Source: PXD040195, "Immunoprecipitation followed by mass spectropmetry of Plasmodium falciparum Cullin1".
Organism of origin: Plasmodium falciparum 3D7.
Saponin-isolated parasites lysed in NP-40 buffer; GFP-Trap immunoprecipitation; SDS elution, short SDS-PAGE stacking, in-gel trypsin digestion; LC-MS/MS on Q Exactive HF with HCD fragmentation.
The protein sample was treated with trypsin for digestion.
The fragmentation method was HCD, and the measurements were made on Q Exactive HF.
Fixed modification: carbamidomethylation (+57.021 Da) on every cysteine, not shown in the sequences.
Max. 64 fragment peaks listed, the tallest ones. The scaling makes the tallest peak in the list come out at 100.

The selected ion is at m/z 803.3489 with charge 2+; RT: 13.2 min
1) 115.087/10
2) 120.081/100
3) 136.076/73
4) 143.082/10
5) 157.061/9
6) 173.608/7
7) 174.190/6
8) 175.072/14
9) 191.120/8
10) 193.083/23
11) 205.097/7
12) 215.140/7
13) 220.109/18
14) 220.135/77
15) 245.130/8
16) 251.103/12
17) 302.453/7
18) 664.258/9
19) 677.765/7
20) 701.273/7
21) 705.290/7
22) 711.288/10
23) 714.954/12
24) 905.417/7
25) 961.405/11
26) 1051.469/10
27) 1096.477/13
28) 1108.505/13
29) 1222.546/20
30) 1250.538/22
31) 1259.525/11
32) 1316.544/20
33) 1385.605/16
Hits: {"AAFGGSGGRGSSSGGGYSS": 0.90}
PTMs: none
Molecular formula: C64H96N22O27
Calculated mass: 1604.6815 Da
Mass error: +1.1 ppm
Share of listed intensity explained: 54%
Protein: Keratin, type II cytoskeletal 2 epidermal (KRT2, P35908)
Species: Homo sapiens
Precursor neutral mass: 1604.683 Da
Cleavage: one end was not made by the enzyme
Stretches of unproven order: G5-S11, S12-G16
Explained peaks: [(115.09, "a2"), (120.08, "F immonium"), (136.08, "Y immonium"), (143.08, "b2"), (175.07, "y2-H2O"), (193.08, "y2"), (205.10, "internal FG"), (251.10, "internal YS"), (701.27, "y8"), (905.42, "b11"), (1250.54, "b16"), (1259.53, "y15"), (1316.54, "y16")]